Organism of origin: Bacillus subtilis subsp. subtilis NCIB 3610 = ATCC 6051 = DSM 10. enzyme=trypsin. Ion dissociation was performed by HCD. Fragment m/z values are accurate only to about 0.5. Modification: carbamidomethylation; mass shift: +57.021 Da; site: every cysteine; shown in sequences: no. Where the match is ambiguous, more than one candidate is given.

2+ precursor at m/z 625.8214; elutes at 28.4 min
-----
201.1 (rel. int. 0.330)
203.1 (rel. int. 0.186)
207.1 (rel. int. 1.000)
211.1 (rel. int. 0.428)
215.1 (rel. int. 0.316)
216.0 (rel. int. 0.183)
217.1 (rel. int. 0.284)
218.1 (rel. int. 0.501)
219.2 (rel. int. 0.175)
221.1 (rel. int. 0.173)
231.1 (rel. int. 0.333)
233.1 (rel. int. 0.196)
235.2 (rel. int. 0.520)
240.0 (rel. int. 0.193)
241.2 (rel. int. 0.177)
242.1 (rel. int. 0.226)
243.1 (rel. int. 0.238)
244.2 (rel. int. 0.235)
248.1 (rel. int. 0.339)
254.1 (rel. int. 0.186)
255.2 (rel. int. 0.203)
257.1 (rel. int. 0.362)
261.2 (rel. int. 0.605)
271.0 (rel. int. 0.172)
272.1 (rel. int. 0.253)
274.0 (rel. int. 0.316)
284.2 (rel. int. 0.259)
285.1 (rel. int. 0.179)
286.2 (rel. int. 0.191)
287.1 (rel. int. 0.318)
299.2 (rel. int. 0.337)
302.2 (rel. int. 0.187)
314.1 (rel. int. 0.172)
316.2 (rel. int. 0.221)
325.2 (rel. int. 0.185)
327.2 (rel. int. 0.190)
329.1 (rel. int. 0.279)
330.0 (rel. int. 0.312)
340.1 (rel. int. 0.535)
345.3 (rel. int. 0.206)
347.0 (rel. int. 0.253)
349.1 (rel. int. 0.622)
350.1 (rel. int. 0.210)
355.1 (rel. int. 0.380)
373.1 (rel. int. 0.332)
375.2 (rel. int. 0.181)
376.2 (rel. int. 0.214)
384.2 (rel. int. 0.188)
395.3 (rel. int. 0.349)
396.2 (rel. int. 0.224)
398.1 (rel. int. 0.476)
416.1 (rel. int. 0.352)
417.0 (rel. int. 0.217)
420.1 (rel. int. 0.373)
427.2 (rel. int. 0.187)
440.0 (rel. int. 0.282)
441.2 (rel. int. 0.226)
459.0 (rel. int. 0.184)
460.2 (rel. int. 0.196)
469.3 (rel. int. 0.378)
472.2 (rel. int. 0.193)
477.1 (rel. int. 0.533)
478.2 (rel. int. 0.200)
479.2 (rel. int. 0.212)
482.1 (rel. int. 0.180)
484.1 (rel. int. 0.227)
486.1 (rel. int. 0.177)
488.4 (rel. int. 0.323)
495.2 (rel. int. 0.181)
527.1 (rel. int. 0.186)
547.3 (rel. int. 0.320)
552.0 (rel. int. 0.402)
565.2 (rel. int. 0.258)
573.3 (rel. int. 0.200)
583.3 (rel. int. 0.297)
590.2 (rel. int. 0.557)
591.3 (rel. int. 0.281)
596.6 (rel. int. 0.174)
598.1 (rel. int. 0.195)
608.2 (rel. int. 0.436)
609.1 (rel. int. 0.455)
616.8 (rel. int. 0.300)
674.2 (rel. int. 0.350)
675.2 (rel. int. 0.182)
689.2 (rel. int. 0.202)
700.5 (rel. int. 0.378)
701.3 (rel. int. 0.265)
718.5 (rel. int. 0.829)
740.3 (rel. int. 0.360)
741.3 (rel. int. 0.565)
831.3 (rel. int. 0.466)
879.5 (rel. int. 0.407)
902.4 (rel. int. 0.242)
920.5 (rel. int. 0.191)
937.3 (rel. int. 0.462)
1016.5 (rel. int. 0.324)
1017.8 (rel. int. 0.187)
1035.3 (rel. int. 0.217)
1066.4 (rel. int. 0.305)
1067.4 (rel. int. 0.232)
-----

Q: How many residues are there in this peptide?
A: The peptide is 11 residues long.

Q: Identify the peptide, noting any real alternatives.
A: YANAIQITDNK, probability 99%

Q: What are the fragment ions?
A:
207.1 a2+
217.1 b2-H2O+
235.2 b2+
243.1 y2-H2O+
261.2 y2+
349.1 b3+
350.1 b3+ isotope
376.2 y3+
420.1 b4+
460.2 y4-NH3+
477.1 y4+
478.2 y4+ isotope
590.2 y5+
591.3 y5+ isotope
616.8 p-H2O++
718.5 y6+
831.3 y7+
902.4 y8+
1016.5 y9+